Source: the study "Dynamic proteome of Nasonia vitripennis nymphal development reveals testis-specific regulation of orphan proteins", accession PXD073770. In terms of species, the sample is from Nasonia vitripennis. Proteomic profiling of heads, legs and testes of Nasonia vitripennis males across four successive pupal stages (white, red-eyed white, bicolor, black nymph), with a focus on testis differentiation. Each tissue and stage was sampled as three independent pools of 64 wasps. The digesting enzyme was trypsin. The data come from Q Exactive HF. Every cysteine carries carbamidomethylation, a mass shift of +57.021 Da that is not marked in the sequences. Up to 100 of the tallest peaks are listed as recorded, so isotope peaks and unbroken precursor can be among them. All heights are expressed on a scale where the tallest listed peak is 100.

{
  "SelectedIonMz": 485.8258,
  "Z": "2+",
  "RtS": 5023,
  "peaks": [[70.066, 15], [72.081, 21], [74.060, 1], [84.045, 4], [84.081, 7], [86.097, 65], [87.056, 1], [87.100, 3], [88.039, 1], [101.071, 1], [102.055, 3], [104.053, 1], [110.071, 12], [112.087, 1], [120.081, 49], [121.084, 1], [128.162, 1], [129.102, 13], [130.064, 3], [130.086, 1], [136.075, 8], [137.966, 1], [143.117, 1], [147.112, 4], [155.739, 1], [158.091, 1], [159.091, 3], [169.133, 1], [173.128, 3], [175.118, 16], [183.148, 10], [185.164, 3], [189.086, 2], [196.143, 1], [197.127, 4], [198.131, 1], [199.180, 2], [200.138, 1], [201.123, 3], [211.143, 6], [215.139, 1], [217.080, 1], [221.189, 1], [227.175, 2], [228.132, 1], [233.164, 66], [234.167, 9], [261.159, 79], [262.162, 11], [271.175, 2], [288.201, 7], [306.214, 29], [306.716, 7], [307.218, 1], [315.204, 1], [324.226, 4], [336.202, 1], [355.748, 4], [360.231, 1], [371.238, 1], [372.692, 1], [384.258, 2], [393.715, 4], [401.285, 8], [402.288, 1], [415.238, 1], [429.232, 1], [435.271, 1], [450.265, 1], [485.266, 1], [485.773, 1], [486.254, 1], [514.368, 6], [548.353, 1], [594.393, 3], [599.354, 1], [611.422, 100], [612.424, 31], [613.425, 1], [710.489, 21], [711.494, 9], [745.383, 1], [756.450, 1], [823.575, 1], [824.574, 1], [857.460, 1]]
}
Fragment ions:
611.42,y5
261.16,b2
233.16,a2
86.10,imm L/I
120.08,imm F
612.42,y5 isotope
306.21,y5^2+
710.49,y6
72.08,imm V
175.12,y1
70.07,imm P
262.16,b2 isotope
183.15,PI-CO internal
234.17,a2 isotope
711.49,y6 isotope
401.29,y3
306.72,y5^2+ isotope
288.20,y2
211.14,PI internal
514.37,y4
324.23,PIL internal
355.75,y6^2+
197.13,VP internal
87.10,imm L/I isotope
594.39,y5-NH3
227.18,IL internal
199.18,IL-CO internal
271.18,y2-NH3
384.26,y3-NH3
823.58,y7
121.08,imm F isotope
169.13,VP-CO internal
613.43,y5 2nd isotope
158.09,y1-NH3
824.57,y7 isotope
360.23,b3
198.13,VP internal isotope
307.22,y5^2+ 2nd isotope
402.29,y3 isotope
112.09,imm R-NH3
Rank 1: FLVPILLR
Probability correct: 99%
Chemical formula: C49H83N11O9 | Calculated mass: 969.6375 Da | Error: -0.5 ppm | Share of listed intensity explained: 85% | Cleavages seen: 7 of 7 | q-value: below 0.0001 | Organism: Nasonia vitripennis | Precursor neutral mass: 969.637 Da